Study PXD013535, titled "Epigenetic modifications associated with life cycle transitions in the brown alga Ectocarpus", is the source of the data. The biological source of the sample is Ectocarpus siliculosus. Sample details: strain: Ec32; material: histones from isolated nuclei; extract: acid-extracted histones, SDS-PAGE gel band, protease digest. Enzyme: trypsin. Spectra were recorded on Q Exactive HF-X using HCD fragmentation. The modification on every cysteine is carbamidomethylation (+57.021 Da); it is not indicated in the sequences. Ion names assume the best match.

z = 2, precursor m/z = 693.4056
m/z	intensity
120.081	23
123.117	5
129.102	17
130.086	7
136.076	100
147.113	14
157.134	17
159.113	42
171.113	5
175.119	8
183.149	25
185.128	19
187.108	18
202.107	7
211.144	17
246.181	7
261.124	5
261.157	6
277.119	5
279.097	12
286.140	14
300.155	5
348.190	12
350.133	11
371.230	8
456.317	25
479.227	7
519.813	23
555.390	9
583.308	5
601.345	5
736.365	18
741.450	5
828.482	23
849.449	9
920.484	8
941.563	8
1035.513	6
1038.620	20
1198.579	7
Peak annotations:
147.113,y1
246.181,y2
456.317,y4
555.390,y5
741.450,y7
371.230,y7^2+
828.482,y8
941.563,y9
1038.620,y10
519.813,y10^2+
601.345,y11^2+
185.128,b2
348.190,b3
129.102,y1-H2O
130.086,y1-NH3
157.134,a2
183.149,int PL-CO
211.144,int PL
261.124,int YP
286.140,int ADV
583.308,int PLSADV
136.076,immonium Y
Peptide call: ALYPLSADVPIVK [0.99]
Molecular formula: C66H108N14O18 | Backbone bonds with an ion: 9 of 12 | From protein: NAD(P)-binding domain-containing protein (Esi_0120_0054, D7FIH3) | Residues: 767-779 | Neutral mass: 1384.797 Da | Residues the ladder does not order: A1-L2, A7-D8, P10-I11
Probable second peptide in the scan: SVYDALGSIMSNK [z=2] - b2 187.108, y2 261.157, y4 479.227, y7 736.365, y8 849.449, y9 920.484, y10 1035.513, y11 1198.579